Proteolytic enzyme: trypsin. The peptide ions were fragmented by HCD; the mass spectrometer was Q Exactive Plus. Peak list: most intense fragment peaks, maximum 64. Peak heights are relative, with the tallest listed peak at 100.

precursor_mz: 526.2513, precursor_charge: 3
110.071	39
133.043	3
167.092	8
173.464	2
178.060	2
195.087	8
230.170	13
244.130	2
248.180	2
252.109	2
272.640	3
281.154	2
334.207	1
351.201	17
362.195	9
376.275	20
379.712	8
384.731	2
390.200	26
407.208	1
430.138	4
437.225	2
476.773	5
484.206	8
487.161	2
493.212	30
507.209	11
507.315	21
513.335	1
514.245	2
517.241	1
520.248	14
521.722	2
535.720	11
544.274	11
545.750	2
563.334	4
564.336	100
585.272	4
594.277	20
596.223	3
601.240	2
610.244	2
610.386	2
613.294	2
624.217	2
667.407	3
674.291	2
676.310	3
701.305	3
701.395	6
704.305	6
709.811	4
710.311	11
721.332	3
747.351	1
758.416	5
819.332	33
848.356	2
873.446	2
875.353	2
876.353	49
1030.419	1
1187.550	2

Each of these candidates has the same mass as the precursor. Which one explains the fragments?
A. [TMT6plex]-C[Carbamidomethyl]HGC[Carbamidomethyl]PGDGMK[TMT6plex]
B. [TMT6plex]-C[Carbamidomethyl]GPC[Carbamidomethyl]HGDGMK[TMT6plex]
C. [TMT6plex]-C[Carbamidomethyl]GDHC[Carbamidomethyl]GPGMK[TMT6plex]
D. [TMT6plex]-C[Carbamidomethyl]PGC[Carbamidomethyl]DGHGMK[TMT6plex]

D, peptide [TMT6plex]-C[Carbamidomethyl]PGC[Carbamidomethyl]DGHGMK[TMT6plex]. Matched fragment ions of the b and y series: 9 for A, 14 for B, 9 for C and 21 for D.

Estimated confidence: 99%
Interpreted peaks: H immonium = 110.07 | C(cam) immonium = 133.04 | internal GH-CO = 167.09 | internal GH = 195.09 | whole tag = 230.17 | internal GHG = 252.11 | y(4)^2+ = 351.20 | y(1) = 376.28 | y(5)^2+ = 379.71 | b(1) = 390.20 | internal PGC[Carbamidomethyl]D = 430.14 | y(6)^2+ = 437.23 | internal PGC[Carbamidomethyl]DG = 487.16 | b(7)^2+ = 507.21 | y(2) = 507.32 | y(7)^2+ = 517.24 | prec-H2O^3+ = 520.25 | b(8)^2+ = 535.72 | b(3) = 544.27 | y(8)^2+ = 545.75 | y(3) = 564.34 | y(9)-H2O^2+ = 585.27 | y(9)^2+ = 594.28 | b(9)^2+ = 601.24 | internal PGC[Carbamidomethyl]DGH = 624.22 | a(4) = 676.31 | y(4) = 701.40 | b(4) = 704.31 | y(5) = 758.42 | b(5) = 819.33 | a(6) = 848.36 | y(6) = 873.45 | b(6) = 876.35 | y(9) = 1187.55